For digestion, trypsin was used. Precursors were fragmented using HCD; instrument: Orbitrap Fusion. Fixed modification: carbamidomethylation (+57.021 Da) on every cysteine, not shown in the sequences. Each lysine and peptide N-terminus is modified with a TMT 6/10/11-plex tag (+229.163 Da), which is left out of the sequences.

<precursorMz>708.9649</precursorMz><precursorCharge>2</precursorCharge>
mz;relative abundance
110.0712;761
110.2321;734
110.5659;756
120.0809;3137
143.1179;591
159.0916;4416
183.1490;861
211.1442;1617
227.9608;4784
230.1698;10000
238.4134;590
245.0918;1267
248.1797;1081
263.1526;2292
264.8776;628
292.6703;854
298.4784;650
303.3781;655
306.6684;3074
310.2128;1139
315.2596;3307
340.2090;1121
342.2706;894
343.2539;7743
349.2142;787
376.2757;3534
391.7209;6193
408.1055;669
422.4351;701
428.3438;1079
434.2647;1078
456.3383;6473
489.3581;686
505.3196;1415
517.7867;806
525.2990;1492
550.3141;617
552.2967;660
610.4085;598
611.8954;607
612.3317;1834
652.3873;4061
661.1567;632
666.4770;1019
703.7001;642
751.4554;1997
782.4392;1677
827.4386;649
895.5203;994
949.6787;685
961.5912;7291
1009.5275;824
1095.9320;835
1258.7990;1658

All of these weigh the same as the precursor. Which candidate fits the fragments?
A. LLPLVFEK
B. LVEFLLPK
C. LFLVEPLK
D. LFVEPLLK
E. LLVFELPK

Option A. Count the b and y ions that match: 8 for A, 2 for B, 3 for C, 3 for D and 4 for E.

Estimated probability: 0.99
Peak identities: 120.0809: imm(F), 230.1698: intact tag, 310.2128: PLV internal, 315.2596: a1+, 343.2539: b1+, 376.2757: y1+, 428.3438: a2+, 456.3383: b2+, 505.3196: y2+, 652.3873: y3+, 666.4770: b4+, 751.4554: y4+, 961.5912: y6+